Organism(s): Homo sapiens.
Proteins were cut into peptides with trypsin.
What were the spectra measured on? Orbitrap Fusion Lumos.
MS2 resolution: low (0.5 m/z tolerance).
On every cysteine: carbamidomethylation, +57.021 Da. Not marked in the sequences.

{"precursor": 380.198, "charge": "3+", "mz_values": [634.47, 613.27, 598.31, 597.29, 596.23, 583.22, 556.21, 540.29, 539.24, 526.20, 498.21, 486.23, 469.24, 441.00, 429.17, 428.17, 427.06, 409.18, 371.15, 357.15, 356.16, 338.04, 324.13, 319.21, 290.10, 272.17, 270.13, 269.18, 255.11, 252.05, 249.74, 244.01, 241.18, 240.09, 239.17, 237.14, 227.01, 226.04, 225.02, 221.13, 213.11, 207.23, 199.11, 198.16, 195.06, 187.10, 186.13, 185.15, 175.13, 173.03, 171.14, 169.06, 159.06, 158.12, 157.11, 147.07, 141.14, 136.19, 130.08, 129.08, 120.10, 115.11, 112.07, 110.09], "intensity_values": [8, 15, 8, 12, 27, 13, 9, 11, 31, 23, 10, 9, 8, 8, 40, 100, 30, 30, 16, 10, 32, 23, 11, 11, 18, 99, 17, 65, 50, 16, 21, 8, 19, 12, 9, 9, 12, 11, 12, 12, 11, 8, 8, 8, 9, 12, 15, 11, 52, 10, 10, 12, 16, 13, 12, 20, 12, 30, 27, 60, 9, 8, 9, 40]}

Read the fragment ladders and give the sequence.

Taking the precursor at m/z 380.198 with its charge of 3+, we get a neutral mass of 1137.572 Da.

Take water plus a proton (19.018) as the start and read the y series from the C-terminus:
y1 175.13: +156.11 = R
y2 272.17: +97.04 = P
y3 371.15: +98.98 = V
y4 428.17: +57.02 = G
y5 556.21: +128.04 = K/Q
y6 613.27: +57.06 = G
Remaining mass between the last y ion and MH+: 525.31 = a gap, left open

Reading from the N-terminal end, the b series starts at a proton (1.007):
b2 269.18: +268.17 = a gap consistent with H + M
b4 427.06: +157.88 = a gap consistent with A + S, or G + T
b5 526.20: +99.14 = V
b6 583.22: +57.02 = G

Combined: [268.17 Da][157.88 Da]VG(K/Q)GVPR. These steps give only the mass of each gap.

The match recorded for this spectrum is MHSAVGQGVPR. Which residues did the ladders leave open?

Gap 268.17 -> MH (268.099)
Gap 157.88 -> SA (158.069)
Whole peptide: calculated 1137.571 Da, measured 1137.572.

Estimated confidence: 99%
Annotated peaks: y1 at 175.13, y2 at 272.17, y3 at 371.15, y4 at 428.17, y5 at 556.21, y6 at 613.27, b2 at 269.18, b4 at 427.06, b5 at 526.20, b6 at 583.22, b4-H2O at 409.18, a2 at 241.18, b3 or b7 2+ at 356.16, H immonium at 110.09, y4 13C at 429.17